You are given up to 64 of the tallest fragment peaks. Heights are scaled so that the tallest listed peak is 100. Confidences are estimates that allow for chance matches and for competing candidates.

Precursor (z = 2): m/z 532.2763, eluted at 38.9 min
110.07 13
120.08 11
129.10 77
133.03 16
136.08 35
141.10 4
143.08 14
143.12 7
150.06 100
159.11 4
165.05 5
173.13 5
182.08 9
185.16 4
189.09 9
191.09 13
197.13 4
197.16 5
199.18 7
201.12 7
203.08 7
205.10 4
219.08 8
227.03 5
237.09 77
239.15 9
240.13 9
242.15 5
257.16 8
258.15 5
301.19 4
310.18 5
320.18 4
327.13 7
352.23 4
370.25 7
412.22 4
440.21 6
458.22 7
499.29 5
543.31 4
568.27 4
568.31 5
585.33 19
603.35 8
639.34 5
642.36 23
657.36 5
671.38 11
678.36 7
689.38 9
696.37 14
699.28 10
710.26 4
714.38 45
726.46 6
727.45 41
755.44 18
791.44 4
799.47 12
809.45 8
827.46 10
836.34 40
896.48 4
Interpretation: KQIEGTGISM
Confidence in the match: 99%
PTMs: none | Formula: C44H78N12O16S | Precursor error: +0.1 ppm | Bond coverage: 7 of 9 | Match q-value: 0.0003 | Precursor neutral mass: 1062.538 Da | Order not fixed by the main ion series: K1-Q2, G5-T6
Peaks accounted for: y1 150.06; y2 237.09; b2 257.16; b3 370.25; b4 499.29; b6 657.36; b7 714.38; b8 827.46; y2-H2O 219.08; b2-H2O 239.15; b2-NH3 240.13; b3-H2O 352.23; b6-H2O 639.34; b6-H2O++ 320.18; b7-H2O 696.37; b8-H2O 809.45; b9-H2O 896.48; a8 799.47; internal GIS 258.15

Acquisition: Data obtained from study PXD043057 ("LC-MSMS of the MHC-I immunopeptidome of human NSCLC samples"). Taxonomy: Homo sapiens. Sample details: material: lung tumor tissue; clinical group: non-small cell lung carcinoma; extract: MHC class I immunoprecipitation (W6/32), eluted peptides. The experiment did not involve protease digestion of the sample. Data were collected on orbitrap.